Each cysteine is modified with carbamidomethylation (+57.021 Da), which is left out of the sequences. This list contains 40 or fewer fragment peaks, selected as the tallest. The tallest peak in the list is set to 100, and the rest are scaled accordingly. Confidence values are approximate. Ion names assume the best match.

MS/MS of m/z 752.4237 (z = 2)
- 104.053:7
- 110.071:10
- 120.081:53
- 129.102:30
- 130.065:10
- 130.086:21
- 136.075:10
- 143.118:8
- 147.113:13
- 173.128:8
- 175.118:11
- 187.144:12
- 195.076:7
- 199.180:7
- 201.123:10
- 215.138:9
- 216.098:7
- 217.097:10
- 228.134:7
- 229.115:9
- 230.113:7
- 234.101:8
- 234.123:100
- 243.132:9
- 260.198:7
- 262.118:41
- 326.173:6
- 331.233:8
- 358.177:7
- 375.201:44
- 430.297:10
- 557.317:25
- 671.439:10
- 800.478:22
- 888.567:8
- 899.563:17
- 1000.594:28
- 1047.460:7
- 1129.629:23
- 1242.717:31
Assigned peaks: 147.113 [y1 +K] | 260.198 [y2 +L] | 331.233 [y3 +A] | 430.297 [y4 +V] | 671.439 [y6 +LQ] | 800.478 [y7 +E] | 899.563 [y8 +V] | 1000.594 [y9 +T] | 1129.629 [y10 +E] | 1242.717 [y11 +L] | 262.118 [b2 +NF] | 375.201 [b3 +L] | 129.102 [y1-H2O] | 130.086 [y1-NH3] | 358.177 [b3-NH3] | 234.123 [a2] | 173.128 [TV-CO internal] | 201.123 [TV internal] | 215.138 [LE-CO internal] | 228.134 [QV internal] | 229.115 [VE internal] | 243.132 [LE internal] | 120.081 [immonium F]
Suggested sequence: NFLETVELQVALK (99%)
PTMs: none; Chemical formula: C69H114N16O21; Calculated monoisotopic mass: 1502.8344 Da; Mass error: -1.1 ppm; From protein: Large ribosomal subunit protein uL1 (TRIADDRAFT_63100, B3RRK5); Observed mass: 1502.833 Da

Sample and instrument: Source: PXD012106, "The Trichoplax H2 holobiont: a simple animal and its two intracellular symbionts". Sample from Trichoplax sp. H2. The sample: material: whole animals. Proteolytic enzyme: trypsin. For these measurements the instrument was Q Exactive and fragmentation was done by HCD.